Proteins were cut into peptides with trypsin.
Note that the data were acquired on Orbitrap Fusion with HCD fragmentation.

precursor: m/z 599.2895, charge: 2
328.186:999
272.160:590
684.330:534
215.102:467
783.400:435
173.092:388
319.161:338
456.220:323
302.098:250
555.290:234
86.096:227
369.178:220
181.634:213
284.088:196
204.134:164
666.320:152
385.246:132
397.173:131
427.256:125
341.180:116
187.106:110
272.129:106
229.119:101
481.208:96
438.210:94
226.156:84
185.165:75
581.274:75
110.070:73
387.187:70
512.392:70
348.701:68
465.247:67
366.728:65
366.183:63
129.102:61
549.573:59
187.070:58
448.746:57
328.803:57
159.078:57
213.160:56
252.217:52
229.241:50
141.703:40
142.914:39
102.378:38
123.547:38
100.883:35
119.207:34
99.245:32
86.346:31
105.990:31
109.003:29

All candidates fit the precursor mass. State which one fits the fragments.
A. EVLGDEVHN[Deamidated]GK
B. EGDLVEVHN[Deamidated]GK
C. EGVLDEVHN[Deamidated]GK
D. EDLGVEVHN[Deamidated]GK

The answer is B.

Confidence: 99%
Peak labels: 86.096 = immonium L/I, 110.070 = immonium H, 129.102 = y1-H2O, 159.078 = a2, 185.165 = int. LV-CO, 187.070 = b2, 187.106 = y2-NH3, 204.134 = y2, 213.160 = int. LV, 229.119 = int. DL, 284.088 = b3-H2O, 302.098 = b3, 319.161 = y3, 328.186 = int. DLV, 397.173 = b4-H2O, 438.210 = y4-H2O, 448.746 = y8²⁺, 456.220 = y4, 465.247 = int. VEVH, 555.290 = y5, 666.320 = y6-H2O, 684.330 = y6, 783.400 = y7